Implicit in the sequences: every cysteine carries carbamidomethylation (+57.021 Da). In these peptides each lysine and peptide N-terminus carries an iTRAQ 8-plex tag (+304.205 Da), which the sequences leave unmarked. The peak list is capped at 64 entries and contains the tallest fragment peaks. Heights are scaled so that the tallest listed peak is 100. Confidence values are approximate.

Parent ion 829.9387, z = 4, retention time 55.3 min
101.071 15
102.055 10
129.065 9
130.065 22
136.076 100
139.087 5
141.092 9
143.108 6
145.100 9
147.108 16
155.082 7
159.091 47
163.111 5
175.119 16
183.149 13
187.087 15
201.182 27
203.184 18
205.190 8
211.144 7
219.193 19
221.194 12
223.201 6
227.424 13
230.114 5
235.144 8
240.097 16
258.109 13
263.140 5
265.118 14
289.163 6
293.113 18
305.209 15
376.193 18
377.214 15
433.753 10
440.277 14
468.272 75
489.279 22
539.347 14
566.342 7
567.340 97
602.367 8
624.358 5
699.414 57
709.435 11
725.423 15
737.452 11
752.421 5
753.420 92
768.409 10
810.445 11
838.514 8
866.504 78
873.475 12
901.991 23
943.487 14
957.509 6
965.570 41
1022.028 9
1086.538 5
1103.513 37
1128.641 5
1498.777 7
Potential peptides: {"YVWLVYEQEGPLKCDEPILSNR": "high, 99%"}
PTMs: only the fixed ones
Theoretical neutral mass: 3315.7423 Da
Explained intensity: 77%
Bond coverage: 17 of 21
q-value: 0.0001
Observed mass: 3315.726 Da
Residues whose order the peaks leave open: E7-E9, P11-L12, D15-E16
Peaks accounted for: imm(Q) 101.071, imm(E) 102.055, imm(Y) 136.076, int GP 155.082, imm(W) 159.091, y1 175.119, int PL-CO 183.149, int PL 211.144, int EQ-CO 230.114, int VY-CO 235.144, int EQ-H2O 240.097, int EQ 258.109, int VY 263.140, int YE-CO 265.118, y2 289.163, int YE 293.113, y3 376.193, a1 440.277, b1 468.272, y4 489.279, a2 539.347, b2 567.340, y5 602.367, y6 699.414, a3 725.423, b3 753.420, y10++ 768.409, y7-H2O 810.445, a4 838.514, b4 866.504, y12++ 873.475, y13++ 901.991, y8 943.487, y14-H2O++ 957.509, b5 965.570, y15-NH3++ 1022.028, y16-NH3++ 1086.538, y9 1103.513, b6 1128.641

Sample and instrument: The biological material was derived from Capra hircus. Recorded for this sample: strain: Anhui white goat; material: ovary; itraq mix: prepubertal and pubertal ovaries. The proteins had been digested by trypsin. Run on Q Exactive HF.